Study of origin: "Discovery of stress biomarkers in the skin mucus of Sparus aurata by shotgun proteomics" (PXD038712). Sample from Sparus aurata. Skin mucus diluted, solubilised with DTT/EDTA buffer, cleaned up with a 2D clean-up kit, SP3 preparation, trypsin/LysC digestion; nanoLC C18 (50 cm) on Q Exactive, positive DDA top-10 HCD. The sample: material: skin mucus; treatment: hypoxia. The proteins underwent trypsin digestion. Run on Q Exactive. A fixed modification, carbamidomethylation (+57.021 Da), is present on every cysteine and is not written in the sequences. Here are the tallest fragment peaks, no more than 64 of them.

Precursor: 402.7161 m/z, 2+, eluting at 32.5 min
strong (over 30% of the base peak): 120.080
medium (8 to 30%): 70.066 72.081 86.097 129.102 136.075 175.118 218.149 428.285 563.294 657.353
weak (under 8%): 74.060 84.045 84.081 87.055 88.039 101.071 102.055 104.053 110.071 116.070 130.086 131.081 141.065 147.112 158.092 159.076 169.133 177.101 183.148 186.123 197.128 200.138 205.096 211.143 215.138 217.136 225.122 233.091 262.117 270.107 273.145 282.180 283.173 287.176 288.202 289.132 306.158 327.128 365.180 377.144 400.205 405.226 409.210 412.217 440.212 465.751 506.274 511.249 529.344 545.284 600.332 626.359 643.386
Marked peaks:
  147.112 y1
  218.149 y2
  428.285 y4
  600.332 y6
  657.353 y7
  205.096 b2
  262.117 b3
  377.144 b4
  129.102 y1-H2O
  130.086 y1-NH3
  200.138 y2-H2O
  177.101 a2
  183.148 int(PI-CO)
  211.143 int(PI)
  270.107 int(GDP)
  282.180 int(PIA)
  327.128 int(GGDP)
  70.066 immonium P
  84.081 immonium K-NH3
  86.097 immonium L/I
  88.039 immonium D
  120.080 immonium F
Proposed peptide: FGGDPIAK
Confidence: 0.99
Not ruled out: none found
Chemical formula: C37H57N9O11
Monoisotopic mass: 803.4178 Da
Cleavages seen: 6 of 7
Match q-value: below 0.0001
Protein match: Filamin B (FLNB, A0A671XTP3)
Protein positions: 932-939
Protein's organism: Sparus aurata
Neutral mass: 803.418 Da